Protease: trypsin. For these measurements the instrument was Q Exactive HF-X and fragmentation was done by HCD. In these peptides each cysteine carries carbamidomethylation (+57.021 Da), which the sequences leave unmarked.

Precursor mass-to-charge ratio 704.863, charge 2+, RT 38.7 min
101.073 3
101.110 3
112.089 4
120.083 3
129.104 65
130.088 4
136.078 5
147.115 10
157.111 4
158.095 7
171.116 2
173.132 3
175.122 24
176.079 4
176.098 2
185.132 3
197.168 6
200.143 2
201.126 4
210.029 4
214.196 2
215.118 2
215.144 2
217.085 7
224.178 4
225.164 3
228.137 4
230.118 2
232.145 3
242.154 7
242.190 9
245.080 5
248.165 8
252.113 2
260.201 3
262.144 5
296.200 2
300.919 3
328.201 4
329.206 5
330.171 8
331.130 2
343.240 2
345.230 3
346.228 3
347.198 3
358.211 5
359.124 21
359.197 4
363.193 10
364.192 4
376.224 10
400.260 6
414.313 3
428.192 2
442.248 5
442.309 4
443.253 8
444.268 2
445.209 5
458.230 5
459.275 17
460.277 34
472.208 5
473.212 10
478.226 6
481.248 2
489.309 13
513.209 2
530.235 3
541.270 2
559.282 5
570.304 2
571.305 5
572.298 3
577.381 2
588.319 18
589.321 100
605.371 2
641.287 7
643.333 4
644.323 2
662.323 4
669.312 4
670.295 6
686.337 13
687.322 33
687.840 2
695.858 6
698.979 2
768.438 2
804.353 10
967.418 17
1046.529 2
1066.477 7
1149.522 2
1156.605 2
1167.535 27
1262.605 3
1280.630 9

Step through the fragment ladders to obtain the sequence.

Precursor neutral mass is 1407.711 Da (m/z 704.863, charge state 2+).

The y series goes from the C-terminus, and its starting value is water plus a proton (19.018):
y1 147.115: +128.097 = K
y2 262.144: +115.029 = D
y3 363.193: +101.049 = T
y4 478.226: +115.033 = D
y5 641.287: +163.061 = Y
y6 804.353: +163.066 = Y
y7 967.418: +163.065 = Y
y8 1066.477: +99.059 = V
y9 1167.535: +101.058 = T
y10 1280.630: +113.095 = L/I
Delta (MH+ - last y): 128.09 = K

With a proton (1.007) as the starting point, the b ladder from the N-terminus reads:
b2 242.190: +241.183 = a gap that could be K + L/I
b3 343.240: +101.050 = T
b4 442.309: +99.069 = V
b5 605.371: +163.062 = Y
b6 768.438: +163.067 = Y
b8 1046.529: +278.091 = a gap that could be D + Y, or F + M, or M + M(+15.99)
b10 1262.605: +216.076 = a gap that could be D + T, or E + S
Remainder from the last b ion to MH+ minus water: 128.10 = K

Calculated mass 1407.692 Da; matched peptide KLTVYYYDTDK. The steps do not tell L from I, so the letters chosen there are not shown by the ladders.

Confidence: secure
Peak assignments: 101.110 a1, 129.104 y1-18, 130.088 y1-17, 136.078 imm(Y), 147.115 y1, 214.196 a2, 224.178 b2-18, 225.164 b2-17, 242.190 b2, 262.144 y2, 343.240 b3, 363.193 y3, 364.192 int(TVY), 414.313 a4, 442.309 b4, 478.226 y4, 577.381 a5, 605.371 b5, 641.287 y5, 695.858 precursor-18^2, 768.438 b6, 804.353 y6, 967.418 y7, 1046.529 b8, 1066.477 y8, 1149.522 y9-18, 1167.535 y9, 1262.605 b10, 1280.630 y10